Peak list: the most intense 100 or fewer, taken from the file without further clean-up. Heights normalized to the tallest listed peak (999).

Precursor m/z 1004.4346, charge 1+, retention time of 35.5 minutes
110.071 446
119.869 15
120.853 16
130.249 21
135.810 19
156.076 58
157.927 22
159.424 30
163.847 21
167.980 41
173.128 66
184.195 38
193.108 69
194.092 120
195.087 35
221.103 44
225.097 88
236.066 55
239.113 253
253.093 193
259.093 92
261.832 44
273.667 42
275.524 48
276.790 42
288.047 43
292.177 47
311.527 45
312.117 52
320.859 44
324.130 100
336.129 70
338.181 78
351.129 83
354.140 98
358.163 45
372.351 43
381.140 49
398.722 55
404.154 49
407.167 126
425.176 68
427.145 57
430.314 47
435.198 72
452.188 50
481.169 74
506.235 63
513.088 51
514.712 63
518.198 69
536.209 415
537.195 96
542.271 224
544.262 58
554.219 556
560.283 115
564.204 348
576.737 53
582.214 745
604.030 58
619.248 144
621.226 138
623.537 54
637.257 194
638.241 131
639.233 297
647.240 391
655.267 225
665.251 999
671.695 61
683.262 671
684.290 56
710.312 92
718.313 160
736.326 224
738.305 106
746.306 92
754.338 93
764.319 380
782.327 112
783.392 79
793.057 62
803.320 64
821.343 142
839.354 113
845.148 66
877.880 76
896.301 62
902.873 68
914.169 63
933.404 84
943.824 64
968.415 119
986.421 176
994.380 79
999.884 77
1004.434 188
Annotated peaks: [(665.251, "b6-H2O"), (582.214, "b5"), (683.262, "b6"), (554.219, "a5"), (110.071, "imm H"), (764.319, "b7-H2O"), (564.204, "b5-H2O"), (655.267, "a6"), (542.271, "y5-H2O"), (1004.434, "prec"), (986.421, "prec-H2O"), (821.343, "b8-H2O"), (560.283, "y5"), (839.354, "b8"), (782.327, "b7"), (324.130, "internal ADH"), (354.140, "internal DHT"), (754.338, "a7"), (259.093, "b2"), (338.181, "internal HTV"), (336.129, "internal DHT-H2O"), (425.176, "internal ADHT"), (427.145, "b4-H2O")]
Top hit: EEADHTVGF (confident, 99%)
Cleavages seen: 6 of 8
From protein: Nucleoporin NUP188 (NUP188, Q5SRE5)
Location: 1447-1455
Order not shown by the fragments: A3-D4

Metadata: Sample species: Homo sapiens. Sample conditions: strain: C8166; material: T cell line cells; treatment: HIV-1 IIIB infection; extract: HLA class I-bound peptides (W6/32 immunoprecipitation). There was no protease digestion in this experiment. Mass spectrometer: Orbitrap Fusion Lumos.